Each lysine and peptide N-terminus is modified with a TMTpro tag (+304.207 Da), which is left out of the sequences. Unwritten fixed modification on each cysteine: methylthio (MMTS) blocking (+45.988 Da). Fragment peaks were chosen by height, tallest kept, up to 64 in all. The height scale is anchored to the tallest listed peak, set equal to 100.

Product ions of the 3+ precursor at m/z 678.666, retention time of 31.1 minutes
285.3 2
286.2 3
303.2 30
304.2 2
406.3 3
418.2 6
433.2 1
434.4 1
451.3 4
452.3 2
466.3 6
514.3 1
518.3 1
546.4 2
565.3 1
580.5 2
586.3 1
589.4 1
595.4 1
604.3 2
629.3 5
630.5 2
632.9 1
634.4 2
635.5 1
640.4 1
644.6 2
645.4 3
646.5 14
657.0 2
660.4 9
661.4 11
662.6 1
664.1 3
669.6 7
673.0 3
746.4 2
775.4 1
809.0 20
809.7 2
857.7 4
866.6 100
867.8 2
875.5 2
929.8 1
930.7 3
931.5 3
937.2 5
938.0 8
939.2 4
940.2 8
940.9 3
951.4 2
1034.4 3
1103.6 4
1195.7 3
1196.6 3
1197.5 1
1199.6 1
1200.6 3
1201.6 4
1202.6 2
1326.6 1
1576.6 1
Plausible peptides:
1. TPNEEIDRQNDDQR [0.99]
Modifications: only the fixed ones; Molecular formula: C75[13C]7H133N25[15N]2O33; Share of listed intensity explained: 56%; Cleavages seen: 6 of 13; Taxon: Homo sapiens; Observed mass: 2032.976 Da; Stretches of unproven order: P2-E5, I6-D7, R8-D11
Peak labels:
286.2	y2-NH3
303.2	y2
406.3	b1
418.2	y3
466.3	y7²⁺
629.3	y5-H2O
630.5	y5-H2O iso1
673.0	precursor-H2O³⁺
809.0	b11²⁺
866.6	b12²⁺
875.5	b5
930.7	b13²⁺
1103.6	b7

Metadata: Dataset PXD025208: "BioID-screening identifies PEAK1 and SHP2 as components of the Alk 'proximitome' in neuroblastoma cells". Species: Homo sapiens. Recorded for this sample: strain: neuroblastoma cell line expressing inducible ALK-BirA*; material: cells; extract: streptavidin pull-down of biotinylated proteins. The protein sample was treated with trypsin for digestion. Instrument: Orbitrap Fusion Lumos; fragmentation: CID. The fragment scans are low resolution (about ±0.5 m/z).